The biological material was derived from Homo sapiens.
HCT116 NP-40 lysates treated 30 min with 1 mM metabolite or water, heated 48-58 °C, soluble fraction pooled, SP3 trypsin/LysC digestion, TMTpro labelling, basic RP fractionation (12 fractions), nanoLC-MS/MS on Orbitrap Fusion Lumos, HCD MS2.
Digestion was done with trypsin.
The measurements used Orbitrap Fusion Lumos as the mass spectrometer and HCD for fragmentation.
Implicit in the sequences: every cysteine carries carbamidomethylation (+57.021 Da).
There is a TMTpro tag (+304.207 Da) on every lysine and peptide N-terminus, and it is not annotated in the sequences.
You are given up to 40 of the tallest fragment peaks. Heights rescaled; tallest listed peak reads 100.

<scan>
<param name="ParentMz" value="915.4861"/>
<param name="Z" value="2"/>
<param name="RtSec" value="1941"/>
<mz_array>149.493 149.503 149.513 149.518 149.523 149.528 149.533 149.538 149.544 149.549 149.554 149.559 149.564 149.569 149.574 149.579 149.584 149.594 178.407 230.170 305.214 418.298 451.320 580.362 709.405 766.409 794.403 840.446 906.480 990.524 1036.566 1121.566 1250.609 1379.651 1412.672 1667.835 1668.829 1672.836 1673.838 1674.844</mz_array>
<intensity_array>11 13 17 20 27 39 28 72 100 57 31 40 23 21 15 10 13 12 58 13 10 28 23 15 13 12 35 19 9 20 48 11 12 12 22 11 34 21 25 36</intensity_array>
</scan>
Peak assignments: 451.320 [y1], 580.362 [y2], 709.405 [y3], 840.446 [y4], 1036.566 [y6], 1412.672 [y9], 418.298 [b1], 794.403 [b4], 990.524 [b6], 1121.566 [b7], 1250.609 [b8], 1379.651 [b9], 766.409 [a4], 906.480 [parent-H2O^2], 305.214 [tag ion]
Interpretation: LSCEPVMEEK, probability 99%
Elemental formula: C66[13C]14H134N14[15N]4O25S2
Cleavages seen: 6 of 9
Protein match: Cdc42 effector protein 3 (CDC42EP3, Q9UKI2)
Species: Homo sapiens
Neutral mass: 1828.958 Da